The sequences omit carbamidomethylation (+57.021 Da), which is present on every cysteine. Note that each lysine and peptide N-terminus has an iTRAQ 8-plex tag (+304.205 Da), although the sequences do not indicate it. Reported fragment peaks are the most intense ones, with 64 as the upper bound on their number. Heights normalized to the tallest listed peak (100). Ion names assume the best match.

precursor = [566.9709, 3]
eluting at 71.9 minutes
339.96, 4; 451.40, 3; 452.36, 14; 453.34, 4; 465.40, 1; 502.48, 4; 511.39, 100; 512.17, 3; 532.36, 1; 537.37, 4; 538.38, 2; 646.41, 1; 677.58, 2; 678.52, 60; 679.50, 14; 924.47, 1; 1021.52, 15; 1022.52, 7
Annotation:
| m/z | ion |
|---|---|
| 532.36 | y4 |
| 646.41 | y5 +N |
| 924.47 | y7 +DY |
| 1021.52 | y8 +P |
| 511.39 | y8^2 |
| 452.36 | b1 +F |
| 678.52 | b3 +LI |
| 339.96 | b3^2 |
| 502.48 | y8-18^2 |
| 537.37 | a2 |
| 453.34 | b1+i |
| 679.50 | b3+i |
| 1022.52 | y8+i |
Proposed sequence: FLIPDYNDEIR
Estimated confidence: 99%
Molecular formula: C71[13C]7H119N18[15N]O23 | Theoretical neutral mass: 1697.8931 Da | Error: -1.3 ppm | Bonds covered: 5 of 10 | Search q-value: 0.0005 | Source protein: KH domain-containing, RNA-binding, signal transduction-associated protein 3 (Khdrbs3, Q9JLP1) | Measured neutral mass: 1697.891 Da

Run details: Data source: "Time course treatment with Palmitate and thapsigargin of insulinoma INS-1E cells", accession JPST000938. The sample analysed here came from Rattus rattus. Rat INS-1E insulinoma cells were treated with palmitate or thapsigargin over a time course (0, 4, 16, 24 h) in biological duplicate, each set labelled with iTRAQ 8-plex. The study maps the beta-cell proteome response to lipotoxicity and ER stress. Recorded for this sample: material: INS-1E insulinoma cells; strain: INS-1E. Proteins were digested with trypsin. Instrument = LTQ Orbitrap Velos; fragmentation = CID. Low-resolution MS/MS; allow 0.5 m/z on fragment masses.